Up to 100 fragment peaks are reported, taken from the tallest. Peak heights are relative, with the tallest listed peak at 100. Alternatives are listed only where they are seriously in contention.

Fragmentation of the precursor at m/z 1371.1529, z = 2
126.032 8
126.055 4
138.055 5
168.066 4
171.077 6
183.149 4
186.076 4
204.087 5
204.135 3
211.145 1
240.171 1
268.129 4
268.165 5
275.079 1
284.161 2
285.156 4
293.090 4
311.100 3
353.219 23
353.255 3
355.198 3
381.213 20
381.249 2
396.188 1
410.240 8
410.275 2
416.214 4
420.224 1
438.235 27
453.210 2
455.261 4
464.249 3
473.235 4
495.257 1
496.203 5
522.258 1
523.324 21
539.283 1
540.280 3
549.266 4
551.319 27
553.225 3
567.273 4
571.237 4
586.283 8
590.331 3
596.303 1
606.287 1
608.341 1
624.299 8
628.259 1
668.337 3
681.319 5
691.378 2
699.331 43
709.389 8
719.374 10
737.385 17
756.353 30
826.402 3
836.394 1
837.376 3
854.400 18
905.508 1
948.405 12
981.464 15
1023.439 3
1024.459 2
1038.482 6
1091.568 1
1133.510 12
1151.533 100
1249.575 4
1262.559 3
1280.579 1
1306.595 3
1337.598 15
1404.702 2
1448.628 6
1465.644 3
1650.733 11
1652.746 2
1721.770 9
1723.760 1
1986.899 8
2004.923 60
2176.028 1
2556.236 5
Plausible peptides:
- GEP[Oxidation]GPIGIP[Oxidation]GLAGQQGEP[Oxidation]GPQGP[Oxidation]P[Oxidation]GPDGK - more likely than not
Identified fragments:
* 171.077 = internal P[Oxidation]G
* 183.149 = internal PI-CO
* 204.135 = y2
* 211.145 = internal PI
* 268.129 = internal P[Oxidation]GP
* 268.165 = internal GPI
* 284.161 = internal GIP[Oxidation]
* 355.198 = internal P[Oxidation]GLA
* 381.213 = internal P[Oxidation]GPI
* 381.249 = internal PIGI
* 396.188 = internal P[Oxidation]GPQ
* 416.214 = y4
* 438.235 = internal P[Oxidation]GPIG
* 453.210 = internal P[Oxidation]GPQG
* 473.235 = y5
* 496.203 = internal P[Oxidation]P[Oxidation]GPD
* 539.283 = a6
* 540.280 = internal P[Oxidation]GLAGQ
* 549.266 = b6-H2O
* 551.319 = internal P[Oxidation]GPIGI
* 553.225 = internal P[Oxidation]P[Oxidation]GPDG
* 567.273 = b6
* 586.283 = y6
* 596.303 = a7
* 606.287 = b7-H2O
* 624.299 = b7
* 681.319 = y7-H2O
* 699.331 = y7
* 709.389 = a8
* 719.374 = b8-H2O
* 737.385 = b8
* 756.353 = y8
* 981.464 = y10
* 1038.482 = y11
* 1091.568 = b12
* 1151.533 = y12
* 1262.559 = y13-H2O
* 1280.579 = y13
* 1337.598 = y14
* 1404.702 = b15
* 1448.628 = y15-NH3
* 1465.644 = y15
* 1650.733 = y17
* 1721.770 = y18
* 1986.899 = y21-H2O
* 2004.923 = y21

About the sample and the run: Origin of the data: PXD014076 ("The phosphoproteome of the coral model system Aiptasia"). Sample source (organism): Exaiptasia diaphana. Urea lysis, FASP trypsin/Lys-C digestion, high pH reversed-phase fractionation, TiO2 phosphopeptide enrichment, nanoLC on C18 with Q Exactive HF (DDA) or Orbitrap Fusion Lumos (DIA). Digestion: trypsin. The software merged each recognised isotope cluster into one peak at charge 1.